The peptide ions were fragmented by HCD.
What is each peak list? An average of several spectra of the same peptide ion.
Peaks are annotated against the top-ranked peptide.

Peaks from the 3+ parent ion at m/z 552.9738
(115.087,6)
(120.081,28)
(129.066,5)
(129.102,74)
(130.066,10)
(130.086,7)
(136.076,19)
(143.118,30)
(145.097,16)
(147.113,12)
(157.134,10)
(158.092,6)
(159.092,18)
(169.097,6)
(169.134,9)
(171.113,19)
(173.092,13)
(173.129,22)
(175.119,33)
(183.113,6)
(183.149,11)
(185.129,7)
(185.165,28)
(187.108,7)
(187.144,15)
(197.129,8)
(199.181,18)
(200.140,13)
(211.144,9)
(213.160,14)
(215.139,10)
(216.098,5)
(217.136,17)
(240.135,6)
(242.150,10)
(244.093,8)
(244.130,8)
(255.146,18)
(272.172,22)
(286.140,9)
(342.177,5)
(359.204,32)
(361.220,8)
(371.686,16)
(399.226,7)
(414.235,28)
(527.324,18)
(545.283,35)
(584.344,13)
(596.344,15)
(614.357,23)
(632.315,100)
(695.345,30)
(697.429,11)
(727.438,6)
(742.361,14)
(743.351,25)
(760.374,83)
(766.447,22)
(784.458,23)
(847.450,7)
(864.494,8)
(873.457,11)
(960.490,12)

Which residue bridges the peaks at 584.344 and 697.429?
Gap: 113.085 | Match: leucine or isoleucine (L/I) | Residue mass: 113.084

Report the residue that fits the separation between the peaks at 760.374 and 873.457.
The gap comes to 113.083. The residue that fits is leucine or isoleucine (L/I), residue mass 113.084.

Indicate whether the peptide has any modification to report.
Yes, the peptide has deamidation on N4.

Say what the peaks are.
143.12: a2, 158.09: y1-17, 159.09: imm. W, 171.11: b2, 175.12: y1, 216.10: QS internal, 242.15: IQ internal, 244.13: KN(deam) internal, 255.15: y2-17, 272.17: y2, 286.14: N(deam)GL internal, 342.18: y3-17, 359.20: y3, 371.69: y6-18(2+), 399.23: N(deam)GLL internal, 414.24: b4, 545.28: y4, 584.34: b6, 632.32: y5, 697.43: b7, 742.36: y6-18, 743.35: y6-17, 760.37: y6, 766.45: b8-18, 784.46: b8, 873.46: y7, 960.49: y8

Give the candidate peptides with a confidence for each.
AVKN(deam)GLLSIQSWSPR [99%]

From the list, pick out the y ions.
y1, y2, y3, y4, y5, y6, y7 and y8.

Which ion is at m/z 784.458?
Peak m/z 784.458 -> b8: the first 8 residues (AVKNGLLS), charge 1+.

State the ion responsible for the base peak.
Identity of m/z 632.315: y5 - the last 5 residues (SWSPR), charge 1+.